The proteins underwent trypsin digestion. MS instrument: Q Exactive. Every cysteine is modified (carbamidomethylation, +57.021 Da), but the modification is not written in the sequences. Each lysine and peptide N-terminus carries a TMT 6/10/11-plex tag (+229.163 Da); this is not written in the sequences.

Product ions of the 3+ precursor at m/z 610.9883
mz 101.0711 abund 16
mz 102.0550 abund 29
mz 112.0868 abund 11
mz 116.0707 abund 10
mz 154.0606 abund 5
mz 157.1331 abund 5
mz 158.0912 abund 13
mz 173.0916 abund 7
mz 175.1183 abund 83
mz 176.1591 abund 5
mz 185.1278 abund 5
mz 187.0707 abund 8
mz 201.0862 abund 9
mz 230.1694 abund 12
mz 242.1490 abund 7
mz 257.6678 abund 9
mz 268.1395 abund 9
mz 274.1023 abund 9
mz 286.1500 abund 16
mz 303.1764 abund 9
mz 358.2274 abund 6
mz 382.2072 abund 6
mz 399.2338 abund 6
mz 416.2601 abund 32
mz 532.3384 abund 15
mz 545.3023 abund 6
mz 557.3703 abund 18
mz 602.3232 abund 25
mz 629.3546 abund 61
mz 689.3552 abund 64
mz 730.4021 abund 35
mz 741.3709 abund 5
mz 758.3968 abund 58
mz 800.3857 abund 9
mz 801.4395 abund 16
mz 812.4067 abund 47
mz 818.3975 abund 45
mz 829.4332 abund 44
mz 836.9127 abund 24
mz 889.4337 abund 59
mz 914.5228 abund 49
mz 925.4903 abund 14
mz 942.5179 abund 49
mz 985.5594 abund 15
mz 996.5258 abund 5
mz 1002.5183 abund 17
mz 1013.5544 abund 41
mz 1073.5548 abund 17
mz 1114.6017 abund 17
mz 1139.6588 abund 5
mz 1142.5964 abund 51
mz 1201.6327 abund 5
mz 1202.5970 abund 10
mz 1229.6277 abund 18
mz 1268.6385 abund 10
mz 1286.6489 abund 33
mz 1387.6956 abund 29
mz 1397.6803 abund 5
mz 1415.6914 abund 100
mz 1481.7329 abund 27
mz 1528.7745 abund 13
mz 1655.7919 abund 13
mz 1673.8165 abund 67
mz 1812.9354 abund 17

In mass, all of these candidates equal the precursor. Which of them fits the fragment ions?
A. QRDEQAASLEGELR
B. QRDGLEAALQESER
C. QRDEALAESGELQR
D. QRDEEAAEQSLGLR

Candidate C.

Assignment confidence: near certain, 99%
Matched peaks: 101.0711: imm. Q, 102.0550: imm. E, 112.0868: imm. R-17, 157.1331: int AL-28, 158.0912: y(1)-17, 173.0916: int EA-28, 175.1183: y(1), 185.1278: int AL, 187.0707: int GE, 201.0862: int EA, 230.1694: whole tag, 242.1490: int LQ, 257.6678: b(2)^2+, 274.1023: int ESG, 286.1500: y(2)-17, 303.1764: y(2), 358.2274: b(1), 399.2338: y(3)-17, 416.2601: y(3), 545.3023: y(4), 602.3232: y(5), 629.3546: b(3), 689.3552: y(6), 730.4021: a(4), 741.3709: b(4)-17, 758.3968: b(4), 800.3857: y(7)-18, 801.4395: a(5), 812.4067: b(5)-17, 818.3975: y(7), 829.4332: b(5), 889.4337: y(8), 914.5228: a(6), 925.4903: b(6)-17, 942.5179: b(6), 985.5594: a(7), 996.5258: b(7)-17, 1002.5183: y(9), 1013.5544: b(7), 1073.5548: y(10), 1114.6017: a(8), 1142.5964: b(8), 1201.6327: a(9), 1202.5970: y(11), 1229.6277: b(9), 1268.6385: b(10)-18, 1286.6489: b(10), 1387.6956: a(11), 1397.6803: b(11)-18, 1415.6914: b(11), 1528.7745: b(12)